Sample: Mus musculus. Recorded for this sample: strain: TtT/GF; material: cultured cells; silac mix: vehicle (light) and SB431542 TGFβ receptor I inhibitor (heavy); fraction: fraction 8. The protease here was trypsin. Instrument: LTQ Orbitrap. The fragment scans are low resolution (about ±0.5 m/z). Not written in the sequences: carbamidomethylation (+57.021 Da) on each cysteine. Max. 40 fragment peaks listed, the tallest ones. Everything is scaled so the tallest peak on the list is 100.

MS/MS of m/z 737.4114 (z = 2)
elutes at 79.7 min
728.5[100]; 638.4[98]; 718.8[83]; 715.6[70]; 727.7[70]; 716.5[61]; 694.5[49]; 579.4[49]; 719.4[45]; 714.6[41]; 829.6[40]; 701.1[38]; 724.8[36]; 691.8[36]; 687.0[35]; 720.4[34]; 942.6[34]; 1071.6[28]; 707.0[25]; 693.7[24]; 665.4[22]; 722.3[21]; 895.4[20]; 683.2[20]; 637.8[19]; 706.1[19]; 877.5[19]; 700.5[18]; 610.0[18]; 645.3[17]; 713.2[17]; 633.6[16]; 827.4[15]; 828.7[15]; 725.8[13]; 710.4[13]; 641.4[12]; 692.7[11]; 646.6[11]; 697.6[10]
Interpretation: TPGFEIIHGLLDR[Label:13C(6)] - very strong, 99%
Modifications: a heavy SILAC label on R13 | Formula: C61[13C]6H106N18O19 | Precursor error: -0.0 ppm | Bond coverage: 8 of 12 | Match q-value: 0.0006 | Species: Mus musculus | Measured neutral mass: 1472.808 Da
Peak labels:
579.4 → y5
610.0 → y10^2
638.4 → y11^2
645.3 → b6
687.0 → y12^2
716.5 → y6
728.5 → p-18^2
829.6 → y7
877.5 → b8-18
942.6 → y8
1071.6 → y9